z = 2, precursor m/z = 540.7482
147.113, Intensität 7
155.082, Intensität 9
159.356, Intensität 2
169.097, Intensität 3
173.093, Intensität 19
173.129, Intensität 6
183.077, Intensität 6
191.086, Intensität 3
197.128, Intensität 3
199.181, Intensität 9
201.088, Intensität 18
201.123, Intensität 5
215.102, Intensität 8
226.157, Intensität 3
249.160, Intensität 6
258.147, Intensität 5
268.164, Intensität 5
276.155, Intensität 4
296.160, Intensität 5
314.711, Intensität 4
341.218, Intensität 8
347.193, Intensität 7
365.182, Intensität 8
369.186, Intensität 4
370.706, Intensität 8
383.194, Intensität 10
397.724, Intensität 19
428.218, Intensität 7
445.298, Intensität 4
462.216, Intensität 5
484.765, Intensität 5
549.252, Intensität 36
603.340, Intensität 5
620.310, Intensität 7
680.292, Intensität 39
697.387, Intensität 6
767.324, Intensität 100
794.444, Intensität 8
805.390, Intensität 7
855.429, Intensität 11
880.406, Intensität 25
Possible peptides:
- EALSMSDAEK, very strong, 99%
Calculated mass: 1079.4805 Da
Bond coverage: 8 of 9
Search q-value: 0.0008
Source protein: Probable alpha,alpha-trehalose-phosphate synthase [UDP-forming] 7 (TPS7, Q9LMI0)
Neutral mass: 1079.482 Da
Residues whose order the peaks leave open: E1-A2
Peak identities: y7 = 767.324, y6 = 680.292, y5 = 549.252, y8 = 880.406, a2 = 173.093, b2 = 201.088, b4-H2O = 383.194, y1 = 147.113, y3 = 347.193, b2-H2O = 183.077, internal LS-CO = 173.129, y2-H2O = 258.147, y4 = 462.216, internal LS = 201.123, b3-H2O = 296.160, y2 = 276.155

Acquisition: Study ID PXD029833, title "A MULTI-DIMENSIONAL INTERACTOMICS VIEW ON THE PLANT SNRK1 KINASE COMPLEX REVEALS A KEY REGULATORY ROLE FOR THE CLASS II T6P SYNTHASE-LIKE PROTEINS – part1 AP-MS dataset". The material is from Arabidopsis thaliana. The digest was prepared with trypsin.